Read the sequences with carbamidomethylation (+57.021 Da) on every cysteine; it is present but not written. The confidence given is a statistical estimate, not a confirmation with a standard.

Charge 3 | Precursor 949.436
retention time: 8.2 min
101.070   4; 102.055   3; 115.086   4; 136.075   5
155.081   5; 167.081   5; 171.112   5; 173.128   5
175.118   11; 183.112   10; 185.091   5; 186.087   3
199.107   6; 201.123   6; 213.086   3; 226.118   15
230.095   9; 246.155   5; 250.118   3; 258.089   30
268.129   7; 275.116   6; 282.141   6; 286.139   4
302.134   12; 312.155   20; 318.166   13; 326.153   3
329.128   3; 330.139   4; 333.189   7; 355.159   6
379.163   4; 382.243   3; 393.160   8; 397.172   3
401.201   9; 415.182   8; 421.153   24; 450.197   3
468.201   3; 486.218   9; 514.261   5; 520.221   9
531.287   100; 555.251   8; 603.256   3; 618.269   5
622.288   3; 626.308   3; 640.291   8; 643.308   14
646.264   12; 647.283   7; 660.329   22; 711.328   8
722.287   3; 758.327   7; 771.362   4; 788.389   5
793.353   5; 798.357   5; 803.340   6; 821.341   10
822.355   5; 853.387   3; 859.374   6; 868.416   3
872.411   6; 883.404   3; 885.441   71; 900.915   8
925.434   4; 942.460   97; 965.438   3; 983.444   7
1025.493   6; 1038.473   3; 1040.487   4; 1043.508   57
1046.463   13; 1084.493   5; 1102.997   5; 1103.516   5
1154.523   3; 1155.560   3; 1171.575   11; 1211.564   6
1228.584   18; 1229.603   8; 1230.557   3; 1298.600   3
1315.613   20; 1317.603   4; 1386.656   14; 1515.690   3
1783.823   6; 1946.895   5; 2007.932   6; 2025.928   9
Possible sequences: {"VTEAPCYPGAPSTEASGQTGPQEPTSAR": "99%"}
Molecular formula: C118H184N34O46S | Bond coverage: 19 of 27 | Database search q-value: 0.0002 | Stretches of unproven order: V1-T2, E3-A4, P5-Y7, P8-A10, P11-S12, P24-T25
Ions assigned: {"101.07": "imm. Q", "102.06": "imm. E", "136.08": "imm. Y", "155.08": "int(PG)", "167.08": "int(PS-H2O)", "171.11": "int(PT-CO)", "173.13": "a2", "175.12": "y1", "183.11": "b2-H2O", "185.09": "int(PS)", "186.09": "int(GQ)", "199.11": "int(PT)", "201.12": "b2", "226.12": "int(PQ)", "230.10": "int(PC-CO)", "246.16": "y2", "258.09": "int(PC)", "268.13": "int(PST-H2O)", "286.14": "int(PST)", "302.13": "int(TEA)", "312.16": "b3-H2O", "329.13": "int(APC)", "333.19": "y3", "355.16": "int(PQE)", "401.20": "b4", "415.18": "int(PSTE)", "421.15": "int(PCY)", "486.22": "int(PSTEA)", "514.26": "y5-NH3", "531.29": "y5", "640.29": "int(PQEPTS)", "643.31": "y6-NH3", "646.26": "int(PCYPGA)", "660.33": "y6", "771.36": "y7-NH3", "788.39": "y7", "793.35": "a7", "803.34": "b7-H2O", "821.34": "b7", "868.42": "y8-NH3", "885.44": "y8", "900.92": "y18^2", "925.43": "y9-NH3", "942.46": "y9", "1025.49": "y10-H2O", "1043.51": "y10", "1046.46": "b10", "1154.52": "y11-NH3", "1171.58": "y11", "1211.56": "y12-NH3", "1228.58": "y12", "1230.56": "b12", "1298.60": "y13-NH3", "1315.61": "y13", "1386.66": "y14", "1515.69": "y15", "1783.82": "y18-NH3", "2007.93": "y21-H2O", "2025.93": "y21"}

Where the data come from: Proteins were cut into peptides with trypsin. Acquired on Orbitrap Fusion Lumos.